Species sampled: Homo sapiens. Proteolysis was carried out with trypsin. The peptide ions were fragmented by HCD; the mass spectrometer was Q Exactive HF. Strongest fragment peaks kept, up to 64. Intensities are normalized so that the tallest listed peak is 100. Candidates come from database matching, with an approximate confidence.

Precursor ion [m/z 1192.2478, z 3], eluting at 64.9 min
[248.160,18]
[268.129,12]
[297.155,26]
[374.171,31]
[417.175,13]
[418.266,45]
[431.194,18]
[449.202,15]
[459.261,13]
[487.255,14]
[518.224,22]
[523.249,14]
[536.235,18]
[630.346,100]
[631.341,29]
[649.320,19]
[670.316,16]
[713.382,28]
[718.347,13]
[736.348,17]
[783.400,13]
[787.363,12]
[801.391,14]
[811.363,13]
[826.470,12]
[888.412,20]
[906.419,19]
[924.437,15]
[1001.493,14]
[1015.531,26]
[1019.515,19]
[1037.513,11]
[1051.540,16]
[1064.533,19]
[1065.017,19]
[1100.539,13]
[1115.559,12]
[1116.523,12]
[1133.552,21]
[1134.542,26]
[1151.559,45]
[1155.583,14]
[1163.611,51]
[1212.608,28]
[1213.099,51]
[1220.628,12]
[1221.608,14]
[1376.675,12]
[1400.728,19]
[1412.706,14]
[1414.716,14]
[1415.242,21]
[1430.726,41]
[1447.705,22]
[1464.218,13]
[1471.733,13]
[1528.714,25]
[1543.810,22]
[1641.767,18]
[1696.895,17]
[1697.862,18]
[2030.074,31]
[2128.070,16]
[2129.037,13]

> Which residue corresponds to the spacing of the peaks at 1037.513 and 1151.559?
Between the peaks lies a gap of 114.046, matching asparagine (N), for which the residue mass is 114.043.

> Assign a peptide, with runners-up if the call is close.
TPSYSISSTLNPQAPEFILGC(+57.02)TASKIT(+79.97)PDGITK
Match confidence: very high

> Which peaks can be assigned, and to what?
- y2, 248.16
- b3-18, 268.13
- PQA internal, 297.16
- PEF internal, 374.17
- y4, 418.27
- b4-18, 431.19
- b4, 449.20
- PEFI internal, 487.26
- b5-18, 518.22
- PQAPE internal, 523.25
- b5, 536.24
- y6, 630.35
- b6, 649.32
- PQAPEF internal, 670.32
- y7-98, 713.38
- b7-18, 718.35
- b7, 736.35
- y7, 811.36
- y8-98, 826.47
- b9-18, 906.42
- b9, 924.44
- y19-98^2, 1015.53
- b10-18, 1019.52
- b10, 1037.51
- y19^2, 1064.53
- b11-18, 1133.55
- b11-17, 1134.54
- b11, 1151.56
- y22-98^2, 1163.61
- y22^2, 1212.61
- y23-98^2, 1220.63
- b13, 1376.68
- y27-98^2, 1414.72
- y14-98, 1430.73
- b14, 1447.71
- b27-18^2, 1464.22
- y14, 1528.71
- y15-98, 1543.81
- y15, 1641.77
- y19-98, 2030.07
- y19, 2128.07

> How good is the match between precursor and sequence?
The theoretical value, m/z 1192.2511, yields a relative error of -2.7 ppm.